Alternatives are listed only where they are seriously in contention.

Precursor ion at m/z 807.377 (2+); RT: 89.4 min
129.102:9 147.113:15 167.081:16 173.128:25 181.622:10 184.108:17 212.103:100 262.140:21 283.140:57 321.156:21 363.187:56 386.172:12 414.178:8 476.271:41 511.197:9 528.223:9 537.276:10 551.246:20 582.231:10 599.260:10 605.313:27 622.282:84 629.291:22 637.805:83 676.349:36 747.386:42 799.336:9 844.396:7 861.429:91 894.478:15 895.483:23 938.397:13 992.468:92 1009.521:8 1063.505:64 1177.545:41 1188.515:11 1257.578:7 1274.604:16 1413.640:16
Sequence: [Gln->pyro-Glu]-QDLPNAMNAAEITDK [firm, 99%]
Mods: cyclisation to pyroglutamate on the N-terminus
Calculated mass: 1612.7403 Da
Explained intensity: 83%
Bond coverage: 12 of 14
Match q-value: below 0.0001
Ions assigned: internal PN 212.103; y9 992.468; y8 861.429; b6 622.282; y12(2+) 637.805; y10 1063.505; internal PNA 283.140; y3 363.187; y7 747.386; y4 476.271; y11 1177.545; y6 676.349; y5 605.313; y12-17(2+) 629.291; y2 262.140; b5 551.246; internal PN-28 184.108; y12 1274.604; y1 147.113; b9 938.397; internal PNAMNA 599.260; internal PNAMN 528.223; y1-18 129.102; internal PNAM 414.178; y8-17 844.396; y12-17 1257.578

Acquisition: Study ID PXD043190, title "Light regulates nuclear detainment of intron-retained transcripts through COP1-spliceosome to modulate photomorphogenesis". The analysed material came from Arabidopsis thaliana. Enzyme: trypsin. Mass spectrometer: Orbitrap Fusion. Fragmentation method: HCD.